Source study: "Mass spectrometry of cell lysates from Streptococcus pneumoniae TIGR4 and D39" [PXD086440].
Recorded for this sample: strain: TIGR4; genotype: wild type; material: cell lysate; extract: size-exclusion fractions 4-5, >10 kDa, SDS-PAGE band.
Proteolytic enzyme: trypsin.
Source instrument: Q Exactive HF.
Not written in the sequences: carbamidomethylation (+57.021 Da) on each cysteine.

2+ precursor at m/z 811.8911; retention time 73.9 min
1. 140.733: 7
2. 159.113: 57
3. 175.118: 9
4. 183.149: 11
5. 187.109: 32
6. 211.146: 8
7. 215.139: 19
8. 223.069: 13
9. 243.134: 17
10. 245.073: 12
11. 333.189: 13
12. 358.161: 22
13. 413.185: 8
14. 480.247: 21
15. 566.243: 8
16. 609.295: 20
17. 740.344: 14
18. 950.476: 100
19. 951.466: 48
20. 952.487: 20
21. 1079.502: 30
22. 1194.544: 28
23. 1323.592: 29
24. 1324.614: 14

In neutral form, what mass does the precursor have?
The calculation (m/z − 1.00728) × 2 returns 1621.768 Da.

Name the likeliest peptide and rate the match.
SVIEDEPLMEFGTR 99%

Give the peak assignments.
* 950.476 = y8
* 159.113 = a2
* 187.109 = b2
* 1079.502 = y9
* 1323.592 = y11
* 1194.544 = y10
* 358.161 = IED internal
* 480.247 = y4
* 609.295 = y5
* 215.139 = IE-CO internal
* 243.134 = IE internal
* 740.344 = y6
* 333.189 = y3
* 183.149 = PL-CO internal
* 175.118 = y1
* 211.146 = PL internal

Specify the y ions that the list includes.
y1, y3, y4, y5, y6, y8, y9, y10 and y11.

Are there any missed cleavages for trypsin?
None were missed.

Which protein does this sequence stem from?
Nicotinate phosphoribosyltransferase (pncB, A0A0H2ZM51, Streptococcus pneumoniae), residues 146 to 159.

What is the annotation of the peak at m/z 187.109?
The peak at m/z 187.109 comes from b2, that is, the first 2 residues (SV), charge 1+.